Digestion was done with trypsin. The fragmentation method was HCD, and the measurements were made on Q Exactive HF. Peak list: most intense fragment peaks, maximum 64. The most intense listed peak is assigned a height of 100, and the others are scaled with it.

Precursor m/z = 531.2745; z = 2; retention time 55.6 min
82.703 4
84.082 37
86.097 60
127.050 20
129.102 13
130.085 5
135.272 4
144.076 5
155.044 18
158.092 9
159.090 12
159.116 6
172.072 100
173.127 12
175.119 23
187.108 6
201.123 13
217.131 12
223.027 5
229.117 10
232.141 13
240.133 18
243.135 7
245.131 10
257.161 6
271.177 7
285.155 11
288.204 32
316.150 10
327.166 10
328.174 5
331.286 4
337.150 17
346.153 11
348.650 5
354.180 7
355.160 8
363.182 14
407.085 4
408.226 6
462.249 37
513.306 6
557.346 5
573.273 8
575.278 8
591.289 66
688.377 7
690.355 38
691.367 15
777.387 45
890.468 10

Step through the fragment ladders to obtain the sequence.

The precursor appears at m/z 531.2745 with charge 2+; its neutral mass is 1060.534 Da.

We read the y series from the C-terminus, starting from water plus a proton (19.018):
y1 175.119: +156.101 = R
y2 232.141: +57.022 = G
y3 363.182: +131.041 = M
y4 462.249: +99.067 = V
y5 591.289: +129.040 = E
y6 690.355: +99.066 = V
y7 777.387: +87.032 = S
y8 890.468: +113.081 = L/I
From the last y ion to the whole peptide (MH+): 171.07 = a gap consistent with G + N

The b ions, taken from the N-terminus, build up from a proton (1.007):
b2 172.072: +171.065 = a gap consistent with G + N
b3 285.155: +113.083 = L/I

From these steps alone: [gap 171.065]LSVEVMGR. Any L could be I.

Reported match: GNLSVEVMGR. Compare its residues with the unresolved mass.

The gap of 171.065 is GN, calculated 171.064.
The whole peptide comes to 1060.534 Da, against 1060.534 measured.

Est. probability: 0.99
Interpreted peaks: 175.119 = y1, 232.141 = y2, 363.182 = y3, 462.249 = y4, 591.289 = y5, 690.355 = y6, 777.387 = y7, 890.468 = y8, 172.072 = b2, 285.155 = b3, 158.092 = y1-NH3, 346.153 = y3-NH3, 573.273 = y5-H2O, 155.044 = b2-NH3, 354.180 = b4-H2O, 355.160 = b4-NH3, 144.076 = a2, 257.161 = a3, 173.127 = internal LS-CO, 187.108 = internal SV, 201.123 = internal LS, 229.117 = internal VE, 316.150 = internal SVE, 86.097 = immonium L/I